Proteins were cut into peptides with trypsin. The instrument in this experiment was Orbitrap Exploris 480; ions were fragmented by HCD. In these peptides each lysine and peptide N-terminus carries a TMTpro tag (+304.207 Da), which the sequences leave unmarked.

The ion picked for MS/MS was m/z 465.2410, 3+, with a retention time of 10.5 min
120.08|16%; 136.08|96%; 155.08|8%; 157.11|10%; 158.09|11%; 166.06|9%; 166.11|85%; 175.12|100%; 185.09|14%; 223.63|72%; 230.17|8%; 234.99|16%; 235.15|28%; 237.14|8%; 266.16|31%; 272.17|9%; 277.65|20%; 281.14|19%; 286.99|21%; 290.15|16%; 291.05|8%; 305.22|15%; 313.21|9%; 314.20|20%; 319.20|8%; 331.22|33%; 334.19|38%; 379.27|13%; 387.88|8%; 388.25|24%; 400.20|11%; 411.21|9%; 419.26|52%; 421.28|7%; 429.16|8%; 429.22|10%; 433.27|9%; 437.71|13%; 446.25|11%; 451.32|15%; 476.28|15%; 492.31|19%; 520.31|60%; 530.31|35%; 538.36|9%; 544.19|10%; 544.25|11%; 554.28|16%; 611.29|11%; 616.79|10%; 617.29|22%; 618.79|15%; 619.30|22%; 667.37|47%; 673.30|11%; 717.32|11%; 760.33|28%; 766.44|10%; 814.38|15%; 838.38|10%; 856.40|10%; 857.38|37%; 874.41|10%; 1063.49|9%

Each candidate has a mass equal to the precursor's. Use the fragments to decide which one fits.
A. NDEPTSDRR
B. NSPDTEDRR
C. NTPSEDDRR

C, peptide NTPSEDDRR.

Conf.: 99%
Peaks accounted for:
* 175.12 = y1
* 331.22 = y2
* 166.11 = y2++
* 446.25 = y3
* 223.63 = y3++
* 281.14 = y4++
* 874.41 = y7
* 437.71 = y7++
* 419.26 = b1
* 520.31 = b2
* 1063.49 = b7
* 157.11 = y1-H2O
* 158.09 = y1-NH3
* 313.21 = y2-H2O
* 314.20 = y2-NH3
* 429.22 = y3-NH3
* 544.25 = y4-NH3
* 673.30 = y5-NH3
* 760.33 = y6-NH3
* 856.40 = y7-H2O
* 857.38 = y7-NH3
* 492.31 = a2
* 185.09 = internal-PS
* 429.16 = internal-PSED
* 544.19 = internal-PSEDD
* 305.22 = whole tag